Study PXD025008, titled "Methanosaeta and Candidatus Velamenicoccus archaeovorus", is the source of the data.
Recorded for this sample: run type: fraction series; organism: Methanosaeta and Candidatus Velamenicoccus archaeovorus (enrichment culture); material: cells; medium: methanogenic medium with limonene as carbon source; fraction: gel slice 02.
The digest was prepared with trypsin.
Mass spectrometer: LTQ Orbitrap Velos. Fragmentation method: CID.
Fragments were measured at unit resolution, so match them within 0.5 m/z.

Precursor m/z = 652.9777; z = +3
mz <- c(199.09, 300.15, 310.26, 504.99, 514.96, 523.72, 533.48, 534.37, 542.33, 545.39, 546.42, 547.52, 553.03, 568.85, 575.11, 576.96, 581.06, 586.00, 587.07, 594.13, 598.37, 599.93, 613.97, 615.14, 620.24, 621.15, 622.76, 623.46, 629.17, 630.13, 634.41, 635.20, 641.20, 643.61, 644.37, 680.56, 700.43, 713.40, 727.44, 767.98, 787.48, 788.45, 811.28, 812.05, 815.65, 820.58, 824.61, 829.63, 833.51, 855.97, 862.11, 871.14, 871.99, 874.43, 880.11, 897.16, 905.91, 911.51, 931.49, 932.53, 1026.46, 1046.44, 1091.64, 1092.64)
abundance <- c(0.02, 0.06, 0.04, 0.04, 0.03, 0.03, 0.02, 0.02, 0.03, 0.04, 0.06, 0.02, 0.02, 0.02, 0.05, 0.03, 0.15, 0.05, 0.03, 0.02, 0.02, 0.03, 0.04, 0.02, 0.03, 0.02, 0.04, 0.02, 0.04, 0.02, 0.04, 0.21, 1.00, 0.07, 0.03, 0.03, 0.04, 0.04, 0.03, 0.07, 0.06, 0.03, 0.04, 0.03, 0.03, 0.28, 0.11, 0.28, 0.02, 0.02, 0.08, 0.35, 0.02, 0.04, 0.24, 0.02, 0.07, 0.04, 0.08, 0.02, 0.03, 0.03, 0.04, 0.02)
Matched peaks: y2 310.26, y5 700.43, y6 787.48, y7 874.43, y8 931.49, y9 1046.44, y15^2+ 829.63, y16^2+ 880.11, b2 199.09, b3 300.15, b6 598.37, b7 713.40, b9 911.51, b10 1026.46, b11^2+ 542.33, b16^2+ 824.61, b17^2+ 905.91, y15-18^2+ 820.58, y16-18^2+ 871.14, y6 isotope 788.45, y8 isotope 932.53
Possible sequences:
#1 VVTPSNDPTDGSSNYLYK [near certain, 99%]
Mods: none; Chemical formula: C85H129N21O32; Share of listed intensity explained: 41%; Bonds covered: 11 of 17; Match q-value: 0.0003; Observed mass: 1955.911 Da; Order not fixed by the main ion series: P4-N6, P8-T9, N14-L16